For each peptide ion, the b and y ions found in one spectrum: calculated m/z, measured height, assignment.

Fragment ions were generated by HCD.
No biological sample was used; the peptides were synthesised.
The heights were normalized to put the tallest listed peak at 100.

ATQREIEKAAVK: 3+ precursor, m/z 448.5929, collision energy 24
147.113 47 y1
173.092 19 b2
258.679 10 y5 2+
350.193 8 b6 2+
379.742 16 y7 2+
388.255 19 y4
478.762 12 b8 2+
514.280 20 b9 2+
516.350 19 y5
522.314 13 y9 2+
549.799 31 b10 2+
586.343 100 y10 2+
599.333 47 b11 2+
636.867 70 y11 2+
645.393 30 y6
699.378 23 b6
828.421 37 b7

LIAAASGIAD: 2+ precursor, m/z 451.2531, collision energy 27
134.045 72 y1
227.175 10 b2
298.213 9 b3
584.340 22 b7
604.294 100 y7
675.331 23 y8
768.461 33 b9
788.415 68 y9

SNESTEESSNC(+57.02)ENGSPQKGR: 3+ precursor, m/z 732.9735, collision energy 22
202.082 56 b2
331.125 45 b3
418.157 14 b4
623.783 7 y11 2+
648.247 8 b6
667.299 15 y12 2+
710.815 37 y13 2+
775.337 52 y14 2+
839.858 51 y15 2+
890.382 60 y16 2+
933.898 100 y17 2+
998.419 58 y18 2+

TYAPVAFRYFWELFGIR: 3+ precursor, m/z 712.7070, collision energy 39
175.119 65 y1
265.118 65 b2
288.203 6 y2
336.155 6 b3
345.224 11 y3
492.293 17 y4
605.377 30 y5
693.870 5 y10 2+
734.420 20 y6
767.404 14 y11 2+
802.922 64 y12 2+
852.456 29 y13 2+
900.983 100 y14 2+
920.499 14 y7
936.501 77 y15 2+
1018.033 8 y16 2+
1067.567 18 y8
1230.631 24 y9

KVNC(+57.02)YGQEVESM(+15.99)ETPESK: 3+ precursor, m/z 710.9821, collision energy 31
147.113 7 y1
228.171 5 b2
234.145 37 y2
333.157 2 b5 2+
342.214 7 b3
361.668 5 b6 2+
363.187 4 y3
419.187 3 y7 2+
425.697 7 b7 2+
460.240 100 y4
462.703 8 y8 2+
490.219 18 b8 2+
502.244 11 b4
527.224 2 y9 2+
539.753 3 b9 2+
561.288 28 y5
576.758 1 y10 2+
604.274 1 b10 2+
647.790 2 b11 2+
665.308 19 b5
690.330 26 y6
705.309 3 y12 2+
721.308 1 b12 2+
722.329 16 b6
836.353 2 b14 2+
837.366 14 y7
850.388 31 b7
924.398 40 y8
979.430 63 b8
1053.440 35 y9
1078.499 18 b9
1152.509 6 y10
1207.541 10 b10
1281.552 2 y11
1294.573 2 b11

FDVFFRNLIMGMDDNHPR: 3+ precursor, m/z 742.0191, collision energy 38
175.119 38 y1
205.119 3 y3 2+
263.103 71 b2
272.172 77 y2
362.171 17 b3
409.231 21 y3
463.730 4 b7 2+
471.198 4 y8 2+
520.272 4 b8 2+
523.274 100 y4
638.300 50 y5
753.327 37 y6
812.409 15 b6
858.409 12 y14 2+
884.368 18 y7
926.452 53 b7
931.943 21 y15 2+
941.389 82 y8
981.477 18 y16 2+
1038.991 11 y17 2+
1039.536 57 b8
1072.430 76 y9
1152.620 21 b9
1185.514 9 y10
1340.682 6 b11

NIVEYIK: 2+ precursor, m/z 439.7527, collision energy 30
147.113 16 y1
228.134 20 b2
260.197 18 y2
326.189 4 y5 2+
327.203 3 b3
382.731 1 y6 2+
423.260 21 y3
456.245 1 b4
552.303 36 y4
619.309 1 b5
651.371 100 y5
764.455 4 y6

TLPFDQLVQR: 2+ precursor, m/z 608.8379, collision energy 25
175.119 1 y1
215.139 6 b2
303.178 1 y2
312.192 1 b3
402.246 1 y3
453.246 1 y7 2+
459.260 1 b4
501.772 100 y8 2+
515.330 1 y4
558.314 1 y9 2+
574.287 1 b5
643.389 2 y5
702.346 1 b6
758.416 4 y6
815.430 1 b7
905.484 3 y7
1002.537 14 y8

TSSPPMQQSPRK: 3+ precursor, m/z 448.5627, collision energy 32
147.113 1 y1
189.087 15 b2
276.119 1 b3
372.212 3 y6 2+
400.267 9 y3
437.732 6 y7 2+
470.225 2 b5
486.258 48 y8 2+
487.299 9 y4
534.785 100 y9 2+
578.301 13 y10 2+
615.357 16 y5
743.416 15 y6
874.456 11 y7
971.509 43 y8
1068.562 2 y9

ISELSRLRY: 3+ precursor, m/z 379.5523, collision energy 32
182.081 2 y1
201.123 2 b2
304.187 1 y4 2+
330.166 1 b3
338.182 1 y2
347.703 1 y5 2+
404.245 10 y6 2+
451.266 2 y3
468.767 11 y7 2+
512.283 100 y8 2+
686.383 1 b6
694.399 1 y5
807.484 1 y6

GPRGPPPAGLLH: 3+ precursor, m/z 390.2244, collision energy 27
155.081 3 b2
156.077 26 y1
184.606 2 b4 2+
220.137 1 y4 2+
233.132 100 b5 2+
269.161 13 y2
281.658 45 b6 2+
304.182 3 y6 2+
311.183 1 b3
330.185 6 b7 2+
352.708 2 y7 2+
365.703 1 b8 2+
368.204 18 b4
382.245 2 y3
394.214 1 b9 2+
439.266 10 y4
465.257 16 b5
510.303 14 y5
562.310 3 b6
607.356 29 y6
704.409 4 y7
787.421 1 b9
900.505 1 b10

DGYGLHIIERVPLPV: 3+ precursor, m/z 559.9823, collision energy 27
118.086 3 y1
173.056 5 b2
215.139 84 y2
577.801 3 b10 2+
586.861 4 y10 2+
627.336 15 b11 2+
643.283 4 b6
671.914 8 y12 2+
675.862 16 b12 2+
732.404 100 b13 2+
753.446 14 y13 2+
756.367 2 b7
781.956 5 y14 2+
922.572 5 y8
1035.656 3 y9